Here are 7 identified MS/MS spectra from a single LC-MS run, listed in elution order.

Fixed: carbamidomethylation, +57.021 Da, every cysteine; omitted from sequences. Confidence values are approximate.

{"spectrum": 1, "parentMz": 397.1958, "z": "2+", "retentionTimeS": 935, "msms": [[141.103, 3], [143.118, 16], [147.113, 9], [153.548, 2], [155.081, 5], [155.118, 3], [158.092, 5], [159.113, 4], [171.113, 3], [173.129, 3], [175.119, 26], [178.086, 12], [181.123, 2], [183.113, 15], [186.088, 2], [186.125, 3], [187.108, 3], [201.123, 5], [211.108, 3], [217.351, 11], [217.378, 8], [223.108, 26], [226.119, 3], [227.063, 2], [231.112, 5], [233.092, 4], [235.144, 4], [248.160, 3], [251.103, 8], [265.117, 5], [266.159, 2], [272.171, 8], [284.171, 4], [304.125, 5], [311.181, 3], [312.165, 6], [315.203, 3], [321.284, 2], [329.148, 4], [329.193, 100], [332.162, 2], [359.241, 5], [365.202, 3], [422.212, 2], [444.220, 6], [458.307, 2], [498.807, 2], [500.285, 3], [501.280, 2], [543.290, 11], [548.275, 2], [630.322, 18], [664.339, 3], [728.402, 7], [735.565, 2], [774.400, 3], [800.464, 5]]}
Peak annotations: y1 +R (175.12), y3 +PG (329.19), y4 +D (444.22), y5 +V (543.29), y6 +S (630.32), b2 +YS (251.10), y1-NH3 (158.09), y3-H2O (311.18), y3-NH3 (312.17), b2-H2O (233.09), b3-H2O (332.16), a2 (223.11), int PG (155.08), int SV-CO (159.11), int SV (187.11)
Suggested sequence: YSVDPGR
Reliability: high, 99%
Other candidates: none
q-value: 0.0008
Precursor neutral mass: 792.377 Da

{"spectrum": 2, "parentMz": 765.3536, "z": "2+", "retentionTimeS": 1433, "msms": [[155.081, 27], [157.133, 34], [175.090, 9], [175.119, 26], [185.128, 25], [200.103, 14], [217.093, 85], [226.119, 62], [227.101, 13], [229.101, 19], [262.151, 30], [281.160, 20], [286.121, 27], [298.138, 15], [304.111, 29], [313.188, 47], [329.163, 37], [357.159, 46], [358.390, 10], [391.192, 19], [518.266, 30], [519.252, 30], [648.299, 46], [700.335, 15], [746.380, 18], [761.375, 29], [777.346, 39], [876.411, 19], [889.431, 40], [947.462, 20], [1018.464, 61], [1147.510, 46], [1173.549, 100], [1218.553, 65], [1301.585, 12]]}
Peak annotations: y1 +R (175.12), y2 +S (262.15), y6 (518.27), y9 +SGD (777.35), y10 +V (876.41), y11 +A (947.46), y13 +PE (1173.55), b2 +MP (229.10), b3 +G (286.12), b4 +A (357.16), a4 (329.16), int AGA (200.10), int PGA (226.12), int APE (298.14)
Suggested sequence: MPGAPEAVSGDGAGASR
Reliability: high, 99%
Other candidates: none
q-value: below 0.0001
Precursor neutral mass: 1528.693 Da
Probably co-isolated: LAQAEEQLEQESR (2+, m/z 765.87): b2 (185.13), b3 (313.19), y3 (391.19), y4 (519.25), y5 (648.30), y6 (761.38), y7 (889.43), y10 (1218.55)

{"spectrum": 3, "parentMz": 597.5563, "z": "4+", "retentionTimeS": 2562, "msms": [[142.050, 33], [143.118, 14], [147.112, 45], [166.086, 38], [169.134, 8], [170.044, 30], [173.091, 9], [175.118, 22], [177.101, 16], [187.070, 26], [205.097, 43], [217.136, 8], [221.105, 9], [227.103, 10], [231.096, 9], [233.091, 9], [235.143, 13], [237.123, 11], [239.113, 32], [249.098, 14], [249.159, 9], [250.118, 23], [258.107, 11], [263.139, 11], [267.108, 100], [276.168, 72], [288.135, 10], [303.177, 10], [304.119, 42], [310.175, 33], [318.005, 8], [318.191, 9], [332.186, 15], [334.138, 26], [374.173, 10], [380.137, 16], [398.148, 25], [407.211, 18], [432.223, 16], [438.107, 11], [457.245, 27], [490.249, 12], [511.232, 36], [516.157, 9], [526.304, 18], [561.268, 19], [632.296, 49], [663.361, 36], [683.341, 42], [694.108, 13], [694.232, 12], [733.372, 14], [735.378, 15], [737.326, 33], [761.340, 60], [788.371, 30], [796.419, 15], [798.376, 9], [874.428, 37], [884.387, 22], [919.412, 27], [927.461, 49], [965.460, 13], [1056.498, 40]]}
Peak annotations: y1 +R (175.12), y3 +GA (303.18), y4 +E (432.22), y5 +E (561.27), y6 +A (632.30), y7 +E (761.34), y8 +L (874.43), b4 (526.30), b5 +H (663.36), b5++ (332.19)
Suggested sequence: RLQQHIQELETHLEAEEGAR
Reliability: fairly high, 90%
Other candidates: none
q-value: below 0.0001
Precursor neutral mass: 2386.196 Da
Probably co-isolated: HEMLPEFYK (2+, m/z 597.29): y1 (147.11), b2 (267.11), y2 (310.18), b3 (398.15), y3 (457.25), b4 (511.23), y5 (683.34), b6 (737.33), y6 (796.42), y7 (927.46), y8 (1056.50)

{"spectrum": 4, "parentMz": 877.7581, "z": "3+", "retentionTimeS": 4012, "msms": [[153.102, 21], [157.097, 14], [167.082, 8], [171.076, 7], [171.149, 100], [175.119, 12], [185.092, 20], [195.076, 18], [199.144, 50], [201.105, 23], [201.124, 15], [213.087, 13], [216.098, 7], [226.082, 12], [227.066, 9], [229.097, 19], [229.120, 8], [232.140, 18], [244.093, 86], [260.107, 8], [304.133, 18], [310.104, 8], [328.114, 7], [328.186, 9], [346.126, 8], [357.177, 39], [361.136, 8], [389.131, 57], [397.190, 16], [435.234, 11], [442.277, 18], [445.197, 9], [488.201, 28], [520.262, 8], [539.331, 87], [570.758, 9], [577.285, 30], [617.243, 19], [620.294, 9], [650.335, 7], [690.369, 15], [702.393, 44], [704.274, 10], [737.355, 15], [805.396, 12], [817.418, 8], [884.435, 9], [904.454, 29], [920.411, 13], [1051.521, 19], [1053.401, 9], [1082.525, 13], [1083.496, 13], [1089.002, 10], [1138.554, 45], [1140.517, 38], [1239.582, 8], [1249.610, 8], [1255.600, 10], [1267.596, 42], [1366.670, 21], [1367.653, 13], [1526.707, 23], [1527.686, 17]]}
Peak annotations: y1 +R (175.12), y3 +PY (435.23), y5 +NT (650.34), y6 +S (737.36), y7 +F (884.44), y9 +PT (1082.53), b2 +DQ (244.09), b3 +L (357.18), b10 (1249.61), b2-H2O (226.08), b2-NH3 (227.07), b20-H2O++ (1138.55), a2 (216.10)
Suggested sequence: DQLVTQLHWQENGPTFSNTPYR
Reliability: fairly high, 90%
Other candidates: none
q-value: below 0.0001
Precursor neutral mass: 2630.252 Da

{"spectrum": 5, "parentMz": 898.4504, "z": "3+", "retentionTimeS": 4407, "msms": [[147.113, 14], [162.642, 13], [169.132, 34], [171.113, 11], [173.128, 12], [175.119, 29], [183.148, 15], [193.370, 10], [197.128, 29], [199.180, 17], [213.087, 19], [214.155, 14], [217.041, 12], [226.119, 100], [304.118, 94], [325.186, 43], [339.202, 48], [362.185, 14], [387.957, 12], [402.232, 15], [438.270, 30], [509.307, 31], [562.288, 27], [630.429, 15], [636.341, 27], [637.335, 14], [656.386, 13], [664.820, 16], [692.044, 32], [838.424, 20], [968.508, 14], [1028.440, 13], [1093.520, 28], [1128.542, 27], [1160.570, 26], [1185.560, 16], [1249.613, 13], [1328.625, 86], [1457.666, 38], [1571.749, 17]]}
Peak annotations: y1 +R (175.12), y6 (838.42), y10 (1328.63), y10++ (664.82), y11 +E (1457.67), y19++ (1128.54), b2 +VP (197.13), b3 +Q (325.19), b4 +I (438.27), b5 +A (509.31), a2 (169.13), int PQ (226.12), int PQI (339.20)
Suggested sequence: VPQIAFGSSVHIEPYTELYHYSR
Reliability: fairly high, 90%
Other candidates: none
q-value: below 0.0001
Precursor neutral mass: 2692.329 Da

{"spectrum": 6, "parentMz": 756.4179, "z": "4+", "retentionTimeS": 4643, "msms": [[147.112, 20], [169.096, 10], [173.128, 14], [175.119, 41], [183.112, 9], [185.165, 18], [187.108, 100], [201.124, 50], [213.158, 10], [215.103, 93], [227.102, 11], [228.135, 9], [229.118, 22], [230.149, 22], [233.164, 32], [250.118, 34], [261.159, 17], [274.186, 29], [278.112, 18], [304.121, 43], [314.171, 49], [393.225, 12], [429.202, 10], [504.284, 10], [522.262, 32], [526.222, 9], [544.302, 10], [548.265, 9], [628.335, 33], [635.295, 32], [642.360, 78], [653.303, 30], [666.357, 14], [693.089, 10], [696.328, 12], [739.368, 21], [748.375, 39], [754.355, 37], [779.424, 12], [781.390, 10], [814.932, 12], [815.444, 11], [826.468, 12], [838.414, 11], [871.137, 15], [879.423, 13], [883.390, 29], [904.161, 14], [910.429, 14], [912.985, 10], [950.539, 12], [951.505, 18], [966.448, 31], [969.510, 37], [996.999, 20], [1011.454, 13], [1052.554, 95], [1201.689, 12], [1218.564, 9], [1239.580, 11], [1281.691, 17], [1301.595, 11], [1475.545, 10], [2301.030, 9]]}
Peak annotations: y7 (826.47), y9 +PE (1052.55), y11 +TK (1281.69), b2 +DV (215.10), b3 +V (314.17), b9 (950.54), b10++ +H (544.30), b14++ (779.42), b15++ +A (814.93), a2 (187.11)
Suggested sequence: DVVVGQRPVHLLEDAITKPELRPCPAL
Reliability: fairly high, 90%
Other candidates: none
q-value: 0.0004
Precursor neutral mass: 3021.642 Da

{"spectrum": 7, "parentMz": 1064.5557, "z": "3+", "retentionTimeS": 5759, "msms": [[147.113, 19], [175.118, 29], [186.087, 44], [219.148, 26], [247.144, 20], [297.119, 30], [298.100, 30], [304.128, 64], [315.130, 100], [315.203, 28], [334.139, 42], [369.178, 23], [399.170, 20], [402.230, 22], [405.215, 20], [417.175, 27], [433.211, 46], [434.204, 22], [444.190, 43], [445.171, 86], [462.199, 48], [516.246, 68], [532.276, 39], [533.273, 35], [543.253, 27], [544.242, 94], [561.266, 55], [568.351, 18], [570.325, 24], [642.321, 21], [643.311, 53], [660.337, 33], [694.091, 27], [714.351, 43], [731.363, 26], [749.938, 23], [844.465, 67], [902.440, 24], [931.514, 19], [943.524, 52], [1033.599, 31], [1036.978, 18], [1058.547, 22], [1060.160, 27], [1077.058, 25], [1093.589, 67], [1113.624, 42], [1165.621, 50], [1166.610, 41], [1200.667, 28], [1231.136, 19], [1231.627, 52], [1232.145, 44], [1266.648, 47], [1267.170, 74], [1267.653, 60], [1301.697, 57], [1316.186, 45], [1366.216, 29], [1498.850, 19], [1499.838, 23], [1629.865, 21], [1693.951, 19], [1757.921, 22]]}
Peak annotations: y1 +K (147.11), y3 +PA (315.20), y8 (844.47), y9 +V (943.52), y11 +GI (1113.62), y12 +S (1200.67), y13 +T (1301.70), y16 +NTI (1629.87), y17 +Q (1757.92), y21++ (1093.59), y23++ +GS (1165.62), y24++ +M (1231.14), y25++ +A (1266.65), y26++ +V (1316.19), b2 +QG (186.09), b3 +E (315.13), b4 +F (462.20), b5 +V (561.27), b6 +V (660.34), b7 +A (731.36), y15-NH3 (1498.85), b3-H2O (297.12), b3-NH3 (298.10), b4-H2O (444.19), b4-NH3 (445.17), b5-H2O (543.25), b5-NH3 (544.24), b6-H2O (642.32), b6-NH3 (643.31), b7-NH3 (714.35), a4 (434.20), prec-H2O+++ (1058.55), int FV-CO (219.15), int FV (247.14), int GEF (334.14), y24++ 13C (1231.63)
Suggested sequence: QGEFVVAMGSPFALQNTITSGIVSSAQRPAK
Reliability: high, 99%
Other candidates: none
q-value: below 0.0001
Precursor neutral mass: 3190.645 Da

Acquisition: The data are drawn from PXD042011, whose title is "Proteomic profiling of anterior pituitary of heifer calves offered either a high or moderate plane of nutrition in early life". Source species: Bos taurus. The study asks how an enhanced plane of nutrition in early life affects the anterior pituitary proteome of heifer calves. Calves were fed a high or moderate plane of nutrition from 3 to 21 weeks of age. Anterior pituitary tissue was then harvested for label-free proteomics. Recorded for this sample: material: anterior pituitary; time: 21 weeks of age. The digest was prepared with trypsin. Recorded with HCD fragmentation (instrument: Q Exactive HF).